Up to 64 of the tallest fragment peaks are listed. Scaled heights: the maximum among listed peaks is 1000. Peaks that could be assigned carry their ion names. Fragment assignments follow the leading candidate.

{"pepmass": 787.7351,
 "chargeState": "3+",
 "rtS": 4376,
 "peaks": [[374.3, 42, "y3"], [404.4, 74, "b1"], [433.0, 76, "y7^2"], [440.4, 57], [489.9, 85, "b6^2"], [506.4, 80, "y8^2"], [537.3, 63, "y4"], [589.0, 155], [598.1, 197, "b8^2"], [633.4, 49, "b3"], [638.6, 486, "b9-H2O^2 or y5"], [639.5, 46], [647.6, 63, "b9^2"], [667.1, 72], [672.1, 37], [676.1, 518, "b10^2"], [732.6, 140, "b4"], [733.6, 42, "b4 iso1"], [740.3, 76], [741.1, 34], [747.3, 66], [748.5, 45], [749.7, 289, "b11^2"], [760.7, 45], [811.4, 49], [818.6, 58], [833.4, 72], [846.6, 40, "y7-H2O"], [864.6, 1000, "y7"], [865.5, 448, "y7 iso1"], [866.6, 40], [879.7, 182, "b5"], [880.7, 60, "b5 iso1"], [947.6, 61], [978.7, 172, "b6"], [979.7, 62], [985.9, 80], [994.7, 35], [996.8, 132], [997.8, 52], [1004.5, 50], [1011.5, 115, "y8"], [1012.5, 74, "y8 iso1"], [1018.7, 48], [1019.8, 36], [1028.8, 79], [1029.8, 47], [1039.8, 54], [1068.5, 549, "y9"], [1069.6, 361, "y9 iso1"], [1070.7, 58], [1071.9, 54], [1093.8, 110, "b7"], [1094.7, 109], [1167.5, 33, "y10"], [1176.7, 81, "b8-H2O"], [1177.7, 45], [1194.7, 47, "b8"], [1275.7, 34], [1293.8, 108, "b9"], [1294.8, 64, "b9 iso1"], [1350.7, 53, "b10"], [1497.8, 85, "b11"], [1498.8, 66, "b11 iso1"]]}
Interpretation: (+304.21)-VTQVFVDTVGM(+15.99)PETYQAR
Match confidence: 99%
Modifications: an iTRAQ 8-plex tag on the N-terminus and oxidation on M11
Molecular formula: C97[13C]7H165N26[15N]O33S
Intensity explained: 76%
Cleavages seen: 12 of 17
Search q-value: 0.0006

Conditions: The sample was obtained from Rattus rattus. The proteins underwent trypsin digestion. Acquisition details: instrument LTQ Orbitrap Velos, fragmentation CID. Low-resolution MS/MS; allow 0.5 m/z on fragment masses.